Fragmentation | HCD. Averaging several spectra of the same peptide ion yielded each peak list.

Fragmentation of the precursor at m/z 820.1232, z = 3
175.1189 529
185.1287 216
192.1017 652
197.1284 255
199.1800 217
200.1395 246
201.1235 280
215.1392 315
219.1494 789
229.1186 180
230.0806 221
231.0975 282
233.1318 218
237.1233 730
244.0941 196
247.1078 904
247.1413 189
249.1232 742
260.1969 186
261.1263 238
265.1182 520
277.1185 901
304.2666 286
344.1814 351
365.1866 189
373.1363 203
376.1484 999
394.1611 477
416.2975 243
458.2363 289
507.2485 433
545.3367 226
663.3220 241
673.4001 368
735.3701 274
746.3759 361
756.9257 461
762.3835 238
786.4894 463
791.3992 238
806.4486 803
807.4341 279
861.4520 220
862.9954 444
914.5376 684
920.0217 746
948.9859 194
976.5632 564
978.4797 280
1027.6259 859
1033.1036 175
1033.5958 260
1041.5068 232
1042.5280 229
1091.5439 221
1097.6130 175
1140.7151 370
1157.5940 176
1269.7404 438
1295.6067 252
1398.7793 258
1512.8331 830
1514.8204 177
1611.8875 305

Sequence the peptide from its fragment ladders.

Precursor (3+) at m/z 820.1232: neutral mass 2457.348 Da.

Stepping through the y ions from the C-terminus, beginning from water plus a proton (19.018):
y1 175.1189: +156.1011 = R
y3 416.2975: +241.1786 = a gap consistent with K + L/I
y4 545.3367: +129.0392 = E
y5 673.4001: +128.0634 = Q
y6 786.4894: +113.0893 = L/I
y7 914.5376: +128.0482 = Q
y8 1027.6259: +113.0883 = L/I
y9 1140.7151: +113.0892 = L/I
y10 1269.7404: +129.0253 = E
y11 1398.7793: +129.0389 = E
y12 1512.8331: +114.0538 = N
y13 1611.8875: +99.0544 = V
Between the last y ion and the whole peptide (MH+): 846.47 = a gap that this step does not resolve

b ions: N-terminus first, starting mass one proton (1.007):
b2 265.1182: +264.1109 = a gap consistent with T + Y
b3 394.1611: +129.0429 = E
b4 507.2485: +113.0874 = L/I

The complement of y 1611.8875 lies 340.23 from b 507.2485: a gap that this step does not resolve

Putting the steps together: <264.1109>EL<340.23>VNEELLQLQE<241.1786>R. This is not a full sequence. Mass does not tell L from I, so L stands for either.

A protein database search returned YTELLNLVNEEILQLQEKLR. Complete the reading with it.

Gap 264.1109 -> YT (264.111)
Gap 340.23 -> LNL (340.211)
Gap 241.1786 -> KL (241.179)
Total: 2457.348 Da calculated, 2457.348 Da from the precursor.

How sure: firm
Assigned peaks: y_1 (175.1189) | y_3-17^2 (200.1395) | internal TE (231.0975) | a_2 (237.1233) | internal NE (244.0941) | b_2-18 (247.1078) | b_2 (265.1182) | internal TEL (344.1814) | internal NEE (373.1363) | b_3-18 (376.1484) | b_3 (394.1611) | y_3 (416.2975) | b_4 (507.2485) | y_4 (545.3367) | y_5 (673.4001) | y_12^2 (756.9257) | y_6 (786.4894) | y_13^2 (806.4486) | y_14^2 (862.9954) | y_7 (914.5376) | y_15^2 (920.0217) | y_16^2 (976.5632) | y_8 (1027.6259) | y_17^2 (1033.1036) | y_17^2+i (1033.5958) | y_18^2 (1097.6130) | y_9 (1140.7151) | y_10 (1269.7404) | y_11 (1398.7793) | y_12 (1512.8331) | y_13 (1611.8875)